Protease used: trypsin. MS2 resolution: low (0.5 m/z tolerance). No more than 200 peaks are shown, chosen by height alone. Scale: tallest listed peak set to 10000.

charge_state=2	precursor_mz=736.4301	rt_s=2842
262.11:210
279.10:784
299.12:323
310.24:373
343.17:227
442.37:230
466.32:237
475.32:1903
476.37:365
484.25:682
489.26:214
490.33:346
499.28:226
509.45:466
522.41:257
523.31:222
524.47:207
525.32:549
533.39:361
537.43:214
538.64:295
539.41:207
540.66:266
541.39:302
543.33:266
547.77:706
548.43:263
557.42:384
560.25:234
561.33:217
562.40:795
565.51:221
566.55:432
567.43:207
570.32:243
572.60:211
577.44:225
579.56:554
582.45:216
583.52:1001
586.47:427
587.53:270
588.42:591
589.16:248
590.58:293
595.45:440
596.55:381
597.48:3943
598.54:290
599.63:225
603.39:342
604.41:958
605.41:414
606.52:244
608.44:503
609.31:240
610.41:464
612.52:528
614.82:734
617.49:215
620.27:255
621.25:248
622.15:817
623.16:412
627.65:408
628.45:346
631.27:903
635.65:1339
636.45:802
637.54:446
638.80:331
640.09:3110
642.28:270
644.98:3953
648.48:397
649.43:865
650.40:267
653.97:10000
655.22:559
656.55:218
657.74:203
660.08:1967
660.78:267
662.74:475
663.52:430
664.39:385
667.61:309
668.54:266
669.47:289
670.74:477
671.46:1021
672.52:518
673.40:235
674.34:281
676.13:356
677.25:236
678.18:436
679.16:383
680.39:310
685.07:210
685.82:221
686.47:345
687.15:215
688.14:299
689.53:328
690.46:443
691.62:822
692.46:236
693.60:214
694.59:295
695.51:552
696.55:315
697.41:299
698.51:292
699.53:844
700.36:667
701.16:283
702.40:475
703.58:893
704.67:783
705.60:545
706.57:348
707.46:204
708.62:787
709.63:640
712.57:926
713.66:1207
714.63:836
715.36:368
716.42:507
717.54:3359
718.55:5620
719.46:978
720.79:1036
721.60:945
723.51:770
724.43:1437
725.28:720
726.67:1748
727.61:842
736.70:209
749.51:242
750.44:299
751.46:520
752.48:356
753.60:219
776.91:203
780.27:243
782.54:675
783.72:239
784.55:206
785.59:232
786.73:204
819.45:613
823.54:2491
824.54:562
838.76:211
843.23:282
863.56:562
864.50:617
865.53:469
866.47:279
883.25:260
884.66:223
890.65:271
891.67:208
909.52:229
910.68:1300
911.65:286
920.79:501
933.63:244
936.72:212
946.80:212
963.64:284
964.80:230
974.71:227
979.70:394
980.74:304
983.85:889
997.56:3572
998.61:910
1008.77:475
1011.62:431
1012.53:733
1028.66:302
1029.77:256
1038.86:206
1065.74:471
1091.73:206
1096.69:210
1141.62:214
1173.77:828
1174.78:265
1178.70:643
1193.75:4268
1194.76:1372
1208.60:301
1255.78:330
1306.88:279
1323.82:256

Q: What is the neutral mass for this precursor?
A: 1470.846 Da, calculated as (m/z − 1.00728) × 2.

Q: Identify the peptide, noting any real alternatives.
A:
* KGLPLGSAVSSPVLF: 99%

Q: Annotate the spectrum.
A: 475.32 y4 | 562.40 y5 | 649.43 y6 | 819.45 y8 | 1173.77 y12 | 509.45 b5 | 724.43 b8 | 823.54 b9 | 910.68 b10 | 997.56 b11 | 1193.75 b13 | 597.48 b13++ | 1306.88 b14 | 653.97 b14++ | 548.43 b6-H2O | 476.37 y4 isotope | 650.40 y6 isotope | 725.28 b8 isotope | 824.54 b9 isotope | 911.65 b10 isotope | 998.61 b11 isotope | 1174.78 y12 isotope | 1194.76 b13 isotope

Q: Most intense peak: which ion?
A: What appears at m/z 653.97 is b14++, namely the first 14 residues (KGLPLGSAVSSPVL), charge 2+.

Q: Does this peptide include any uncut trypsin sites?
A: Cleavage did not occur after K1; the total is 1.

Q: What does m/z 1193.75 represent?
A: At m/z 1193.75 the ion is b13, which denotes the first 13 residues (KGLPLGSAVSSPV), charge 1+.